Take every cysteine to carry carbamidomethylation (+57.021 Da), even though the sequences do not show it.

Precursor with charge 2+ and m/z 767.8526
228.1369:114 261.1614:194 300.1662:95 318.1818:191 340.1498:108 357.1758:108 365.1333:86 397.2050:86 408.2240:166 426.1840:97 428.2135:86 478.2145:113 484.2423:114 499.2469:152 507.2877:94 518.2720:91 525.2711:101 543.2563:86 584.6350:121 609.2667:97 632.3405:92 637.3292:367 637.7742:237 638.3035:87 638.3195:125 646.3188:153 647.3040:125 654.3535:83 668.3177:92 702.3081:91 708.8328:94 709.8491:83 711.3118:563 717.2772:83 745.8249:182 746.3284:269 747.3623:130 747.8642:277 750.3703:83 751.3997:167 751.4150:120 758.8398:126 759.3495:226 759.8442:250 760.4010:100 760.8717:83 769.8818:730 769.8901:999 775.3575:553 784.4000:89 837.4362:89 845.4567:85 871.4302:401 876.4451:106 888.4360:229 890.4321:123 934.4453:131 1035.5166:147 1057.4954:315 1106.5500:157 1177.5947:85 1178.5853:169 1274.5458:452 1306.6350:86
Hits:
1. IFGCGESFTQFNK [0.99]
Modifications: only the fixed ones; Mass error: -1.0 ppm; Matched intensity: 29%
Assignments:
261.1614 → b2
318.1818 → b3
408.2240 → y3
478.2145 → b4
518.2720 → y4-H2O
609.2667 → y10(2+)
637.3292 → y5
637.7742 → y11(2+)
702.3081 → y12-H2O(2+)
711.3118 → y12(2+)
784.4000 → y6
871.4302 → y7
1057.4954 → y9
1274.5458 → b11

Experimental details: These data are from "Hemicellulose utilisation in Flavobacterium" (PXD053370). Origin (species): Flavobacterium sp. F52. Conditions of this sample: strain: DSM2064 (UW101); material: whole cells; medium: minimal A medium with xyloglucan. Digestion protease: trypsin. Recorded on Orbitrap Fusion.